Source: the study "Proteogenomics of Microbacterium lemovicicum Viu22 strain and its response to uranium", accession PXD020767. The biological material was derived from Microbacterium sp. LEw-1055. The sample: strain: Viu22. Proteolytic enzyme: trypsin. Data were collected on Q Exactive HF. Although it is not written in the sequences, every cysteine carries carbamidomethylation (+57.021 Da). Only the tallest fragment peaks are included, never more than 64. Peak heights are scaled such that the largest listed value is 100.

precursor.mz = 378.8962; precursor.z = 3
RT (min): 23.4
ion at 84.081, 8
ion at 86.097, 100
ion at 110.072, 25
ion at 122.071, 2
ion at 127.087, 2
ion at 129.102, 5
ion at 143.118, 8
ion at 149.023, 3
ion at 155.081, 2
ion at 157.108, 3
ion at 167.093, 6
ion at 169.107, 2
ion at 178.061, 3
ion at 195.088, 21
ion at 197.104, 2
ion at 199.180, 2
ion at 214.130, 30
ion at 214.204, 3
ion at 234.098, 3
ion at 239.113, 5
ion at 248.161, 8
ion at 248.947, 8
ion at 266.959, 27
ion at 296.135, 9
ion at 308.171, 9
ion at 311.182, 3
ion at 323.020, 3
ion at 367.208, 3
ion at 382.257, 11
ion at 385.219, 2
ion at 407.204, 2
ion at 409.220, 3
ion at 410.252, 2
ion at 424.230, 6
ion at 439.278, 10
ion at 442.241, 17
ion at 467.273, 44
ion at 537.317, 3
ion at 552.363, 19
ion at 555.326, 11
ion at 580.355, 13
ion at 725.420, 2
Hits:
1) RGPVGLIGHTK 99%
Modified residues: none | Monoisotopic mass: 1133.6669 Da | Explained intensity: 84% | Bonds covered: 8 of 10 | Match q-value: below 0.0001 | Measured neutral mass: 1133.667 Da | Residues the ladder does not order: R1-G2, T10-K11
Marked peaks:
ion at 84.081, 8 "immonium K-NH3"
ion at 86.097, 100 "immonium L/I"
ion at 110.072, 25 "immonium H"
ion at 122.071, 2 "?"
ion at 127.087, 2 "internal-GP-CO"
ion at 129.102, 5 "y1-H2O+"
ion at 143.118, 8 "?"
ion at 149.023, 3 "?"
ion at 155.081, 2 "internal-GP"
ion at 157.108, 3 "?"
ion at 167.093, 6 "internal-GH-CO"
ion at 169.107, 2 "?"
ion at 178.061, 3 "?"
ion at 195.088, 21 "internal-GH"
ion at 197.104, 2 "b2-NH3+"
ion at 199.180, 2 "?"
ion at 214.130, 30 "b2+"
ion at 214.204, 3 "?"
ion at 234.098, 3 "?"
ion at 239.113, 5 "internal-HT"
ion at 248.161, 8 "y2+"
ion at 248.947, 8 "?"
ion at 266.959, 27 "?"
ion at 296.135, 9 "internal-GHT"
ion at 308.171, 9 "internal-IGH"
ion at 311.182, 3 "b3+"
ion at 323.020, 3 "?"
ion at 367.208, 3 "y3-H2O+"
ion at 382.257, 11 "a4+"
ion at 385.219, 2 "y3+"
ion at 407.204, 2 "?"
ion at 409.220, 3 "internal-IGHT"
ion at 410.252, 2 "b4+"
ion at 424.230, 6 "y4-H2O+"
ion at 439.278, 10 "a5+"
ion at 442.241, 17 "y4+"
ion at 467.273, 44 "b5+"
ion at 537.317, 3 "y5-H2O+"
ion at 552.363, 19 "a6+"
ion at 555.326, 11 "y5+"
ion at 580.355, 13 "b6+"
ion at 725.420, 2 "?"